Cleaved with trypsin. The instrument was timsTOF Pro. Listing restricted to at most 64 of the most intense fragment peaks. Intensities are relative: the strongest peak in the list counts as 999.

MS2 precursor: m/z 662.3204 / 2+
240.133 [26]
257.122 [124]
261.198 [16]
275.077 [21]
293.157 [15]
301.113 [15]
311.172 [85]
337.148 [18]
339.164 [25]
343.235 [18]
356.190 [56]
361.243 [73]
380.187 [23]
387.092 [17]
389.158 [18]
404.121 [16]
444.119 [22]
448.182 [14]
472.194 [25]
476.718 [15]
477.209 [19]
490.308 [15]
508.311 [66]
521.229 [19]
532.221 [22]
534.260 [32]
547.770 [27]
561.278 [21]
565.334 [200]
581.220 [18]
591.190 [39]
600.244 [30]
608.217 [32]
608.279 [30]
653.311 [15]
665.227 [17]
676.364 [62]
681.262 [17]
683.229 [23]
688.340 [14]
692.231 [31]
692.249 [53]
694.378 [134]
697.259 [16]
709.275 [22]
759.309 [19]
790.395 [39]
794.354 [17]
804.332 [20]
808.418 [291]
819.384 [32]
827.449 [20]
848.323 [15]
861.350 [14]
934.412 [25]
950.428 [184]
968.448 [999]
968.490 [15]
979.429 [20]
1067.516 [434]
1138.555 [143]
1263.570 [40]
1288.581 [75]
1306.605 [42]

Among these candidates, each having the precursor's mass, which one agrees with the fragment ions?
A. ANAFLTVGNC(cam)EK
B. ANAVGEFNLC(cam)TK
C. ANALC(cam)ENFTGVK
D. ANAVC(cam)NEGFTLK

Chosen: D (ANAVC(cam)NEGFTLK).

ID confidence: 99%
Assignments: {"257.12": "b3", "301.11": "internal NEG", "339.16": "b4-NH3", "343.24": "y3-H2O", "356.19": "b4", "361.24": "y3", "404.12": "internal C(cam)NE", "448.18": "internal NEGF", "490.31": "y4-H2O", "508.31": "y4", "534.26": "y9^2", "565.33": "y5", "653.31": "parent-H2O^2", "676.36": "y6-H2O", "694.38": "y6", "759.31": "b7", "790.40": "y7-H2O", "808.42": "y7", "950.43": "y8-H2O", "968.45": "y8", "1067.52": "y9", "1138.56": "y10"}